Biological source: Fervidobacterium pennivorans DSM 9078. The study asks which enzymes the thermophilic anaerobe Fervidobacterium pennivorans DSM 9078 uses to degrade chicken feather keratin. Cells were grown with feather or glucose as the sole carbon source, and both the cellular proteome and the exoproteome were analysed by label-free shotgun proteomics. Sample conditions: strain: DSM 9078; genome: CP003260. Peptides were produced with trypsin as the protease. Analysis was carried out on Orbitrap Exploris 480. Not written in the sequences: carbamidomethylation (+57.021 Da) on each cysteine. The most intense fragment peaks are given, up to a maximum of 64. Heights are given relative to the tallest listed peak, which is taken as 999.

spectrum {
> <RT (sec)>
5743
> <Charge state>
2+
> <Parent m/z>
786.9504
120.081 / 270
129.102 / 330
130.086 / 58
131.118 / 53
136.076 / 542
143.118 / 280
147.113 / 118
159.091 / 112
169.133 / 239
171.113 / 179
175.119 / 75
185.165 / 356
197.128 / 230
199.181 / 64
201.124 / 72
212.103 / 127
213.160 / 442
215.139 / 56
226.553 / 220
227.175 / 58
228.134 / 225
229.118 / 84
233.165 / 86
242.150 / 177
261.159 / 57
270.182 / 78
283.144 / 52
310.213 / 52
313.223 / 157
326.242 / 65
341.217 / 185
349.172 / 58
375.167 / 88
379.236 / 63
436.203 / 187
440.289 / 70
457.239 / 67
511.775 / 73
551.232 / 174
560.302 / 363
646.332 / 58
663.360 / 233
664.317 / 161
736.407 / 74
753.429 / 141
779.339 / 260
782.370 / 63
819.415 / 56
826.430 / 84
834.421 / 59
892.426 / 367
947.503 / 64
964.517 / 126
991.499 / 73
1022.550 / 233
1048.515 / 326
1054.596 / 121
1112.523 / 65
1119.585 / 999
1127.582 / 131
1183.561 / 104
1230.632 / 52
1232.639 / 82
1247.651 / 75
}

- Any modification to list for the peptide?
  No, none to report.

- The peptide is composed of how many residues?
  Length: 13 residues.

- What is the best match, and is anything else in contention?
  VIIQPPVYPPFFR
Assignment confidence: 99%
Competing matches: none found

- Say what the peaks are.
  1119.585: y9
136.076: immonium Y
213.160: b2
560.302: y9^2
185.165: a2
120.081: immonium F
663.360: y5
1022.550: y8
826.430: y6
1247.651: y10
175.119: y1
511.775: y8^2
326.242: b3
646.332: y5-NH3
1230.632: y10-NH3
Probably mixed in: AVGIVANQPNYLAGVLDIDSSDK [z=3] - y1 147.113, b2 171.113, b3 228.134, b4 341.217, y3 349.172, y4 436.203, b5 440.289, y5 551.232, y6 664.317, b8 753.429, y7 779.339, y8 892.426, b10 964.517, y9 991.499, y10 1048.515, b11 1127.582, y12 1232.639